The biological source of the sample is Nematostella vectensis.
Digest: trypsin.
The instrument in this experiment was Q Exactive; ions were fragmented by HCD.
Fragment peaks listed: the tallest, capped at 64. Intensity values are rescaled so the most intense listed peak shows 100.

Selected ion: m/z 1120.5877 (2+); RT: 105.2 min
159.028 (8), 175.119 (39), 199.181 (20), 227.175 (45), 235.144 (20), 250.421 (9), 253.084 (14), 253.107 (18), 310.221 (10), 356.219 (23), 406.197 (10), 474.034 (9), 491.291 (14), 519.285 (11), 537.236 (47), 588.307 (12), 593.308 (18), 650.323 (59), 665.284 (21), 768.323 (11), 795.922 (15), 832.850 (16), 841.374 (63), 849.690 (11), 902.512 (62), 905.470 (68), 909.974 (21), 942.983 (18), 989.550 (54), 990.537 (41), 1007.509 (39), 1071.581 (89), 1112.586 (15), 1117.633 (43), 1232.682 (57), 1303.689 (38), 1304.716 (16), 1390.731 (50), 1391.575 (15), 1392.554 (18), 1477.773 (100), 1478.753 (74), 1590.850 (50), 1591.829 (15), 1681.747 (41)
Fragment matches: 175.119 (y(1)) | 199.181 (a(2)) | 227.175 (b(2)) | 356.219 (b(3)) | 406.197 (int IEY) | 491.291 (a(4)) | 519.285 (b(4)) | 537.236 (int IEYM) | 593.308 (y(5)) | 650.323 (b(5)) | 795.922 (y(15)++) | 902.512 (y(8)) | 942.983 (y(17)++) | 989.550 (y(9)) | 1007.509 (y(18)++) | 1117.633 (y(10)) | 1232.682 (y(11)) | 1303.689 (y(12)) | 1390.731 (y(13)) | 1477.773 (y(14)) | 1590.850 (y(15))
Likeliest peptide: IIEYMISSADKSPLVSMTVR
Conf.: 99%
Modified residues: none; Molecular formula: C98H166N24O31S2; Mass error: +0.7 ppm; Intensity explained: 56%; Backbone bonds with an ion: 13 of 19; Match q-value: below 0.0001; Source protein: Formimidoyltransferase-cyclodeaminase (NEMVEDRAFT_v1g162049, A7RRV9); Position in protein: 353-372; Measured neutral mass: 2239.161 Da